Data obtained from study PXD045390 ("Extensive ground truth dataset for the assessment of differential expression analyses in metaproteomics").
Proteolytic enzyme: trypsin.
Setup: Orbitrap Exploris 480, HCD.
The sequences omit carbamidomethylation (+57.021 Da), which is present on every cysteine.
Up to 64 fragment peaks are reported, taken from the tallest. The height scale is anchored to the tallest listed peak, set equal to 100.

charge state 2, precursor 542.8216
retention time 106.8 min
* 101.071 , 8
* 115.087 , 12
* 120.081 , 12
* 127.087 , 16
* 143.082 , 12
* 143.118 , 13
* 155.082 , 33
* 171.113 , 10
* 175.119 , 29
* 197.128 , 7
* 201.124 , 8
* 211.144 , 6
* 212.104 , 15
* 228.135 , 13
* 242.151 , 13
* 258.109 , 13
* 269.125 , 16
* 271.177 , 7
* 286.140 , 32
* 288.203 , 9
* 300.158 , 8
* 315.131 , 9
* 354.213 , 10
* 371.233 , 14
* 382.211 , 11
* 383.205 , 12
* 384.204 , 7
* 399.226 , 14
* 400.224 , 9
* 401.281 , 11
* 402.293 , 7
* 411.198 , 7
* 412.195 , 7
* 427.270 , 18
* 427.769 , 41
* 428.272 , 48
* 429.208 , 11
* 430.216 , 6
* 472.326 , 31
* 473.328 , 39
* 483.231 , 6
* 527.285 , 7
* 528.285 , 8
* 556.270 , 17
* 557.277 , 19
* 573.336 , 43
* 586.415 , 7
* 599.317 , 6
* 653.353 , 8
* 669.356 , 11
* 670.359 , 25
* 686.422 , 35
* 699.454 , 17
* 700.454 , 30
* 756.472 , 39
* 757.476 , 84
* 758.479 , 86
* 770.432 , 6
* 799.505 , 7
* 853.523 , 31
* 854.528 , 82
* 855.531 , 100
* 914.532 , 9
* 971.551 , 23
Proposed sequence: IGDILGVLER
Reliability: uncertain
Close rivals: IGDIIGVLER (uncertain)
Neutral mass: 1083.629 Da
Peak annotations, taking the likeliest candidate: 143.118 a2; 171.113 b2; 175.119 y1; 286.140 b3; 399.226 b4; 400.224 y3-NH3; 573.336 y5; 686.422 y6; 799.505 y7; 914.532 y8; 971.551 y9